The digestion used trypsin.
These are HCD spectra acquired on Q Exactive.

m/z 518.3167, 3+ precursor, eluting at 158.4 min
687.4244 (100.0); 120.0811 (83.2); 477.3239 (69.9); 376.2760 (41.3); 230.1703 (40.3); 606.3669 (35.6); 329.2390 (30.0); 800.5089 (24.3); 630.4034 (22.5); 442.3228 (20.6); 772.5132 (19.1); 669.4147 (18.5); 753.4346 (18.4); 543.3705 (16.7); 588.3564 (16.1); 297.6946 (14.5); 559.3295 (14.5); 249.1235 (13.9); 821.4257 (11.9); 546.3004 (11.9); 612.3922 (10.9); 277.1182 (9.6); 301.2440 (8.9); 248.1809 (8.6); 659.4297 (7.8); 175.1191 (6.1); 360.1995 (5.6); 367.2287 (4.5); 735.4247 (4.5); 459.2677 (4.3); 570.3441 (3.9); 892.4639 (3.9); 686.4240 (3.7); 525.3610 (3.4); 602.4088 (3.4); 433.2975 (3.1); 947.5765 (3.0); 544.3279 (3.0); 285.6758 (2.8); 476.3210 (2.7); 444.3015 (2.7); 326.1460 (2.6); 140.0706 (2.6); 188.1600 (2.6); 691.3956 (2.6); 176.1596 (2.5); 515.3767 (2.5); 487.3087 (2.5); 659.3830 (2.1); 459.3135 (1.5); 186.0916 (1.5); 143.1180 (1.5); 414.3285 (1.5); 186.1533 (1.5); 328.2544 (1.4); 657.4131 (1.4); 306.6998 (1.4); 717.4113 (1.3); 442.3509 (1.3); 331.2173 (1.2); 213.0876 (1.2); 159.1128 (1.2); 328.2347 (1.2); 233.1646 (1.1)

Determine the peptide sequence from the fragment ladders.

The neutral mass is 1551.928 Da for the 3+ precursor at m/z 518.3167.

y ions: C-terminus first, starting mass water plus a proton (19.018):
y1 376.2760: +357.2582 = K(+229.16)
y2 477.3239: +101.0479 = T
y3 606.3669: +129.0430 = E
y4 753.4346: +147.0677 = F
Gap from the last y ion to MH+: 799.50 = an unresolved gap

b ladder (N-terminus first), start = proton (1.007):
b1 329.2390: +328.2317 = V with the terminal +229.16
b2 442.3228: +113.0838 = L/I
b3 543.3705: +101.0477 = T
b4 630.4034: +87.0329 = S
b5 687.4244: +57.0210 = G
b6 800.5089: +113.0845 = L/I
b7 947.5765: +147.0676 = F
Taking water and the last b ion from MH+ leaves 587.35 = an unresolved gap

[+229.1629]-VLTSGIFETK[+229.1629], calculated mass 1551.928 Da, is the peptide that was matched. Caveat: nothing in these steps tells L from I.

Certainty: near certain, 99%
Peak assignments: 376.2760: y1, 477.3239: y2, 606.3669: y3, 753.4346: y4, 329.2390: b1, 442.3228: b2, 543.3705: b3, 630.4034: b4, 687.4244: b5, 800.5089: b6, 947.5765: b7, 459.3135: y2-H2O, 588.3564: y3-H2O, 735.4247: y4-H2O, 525.3610: b3-H2O, 612.3922: b4-H2O, 669.4147: b5-H2O, 301.2440: a1, 414.3285: a2, 515.3767: a3, 602.4088: a4, 659.4297: a5, 772.5132: a6, 249.1235: internal-FE-CO, 277.1182: internal-FE, 120.0811: immonium F, 230.1703: intact tag
Likely co-fragmented peptide: [+229.1629]-TLDFDALSVGQR/3 at m/z 517.62, with 175.1191: y1, 360.1995: y3, 444.3015: b2, 459.2677: y4, 546.3004: y5, 559.3295: b3, 659.3830: y6, 821.4257: b5, 892.4639: b6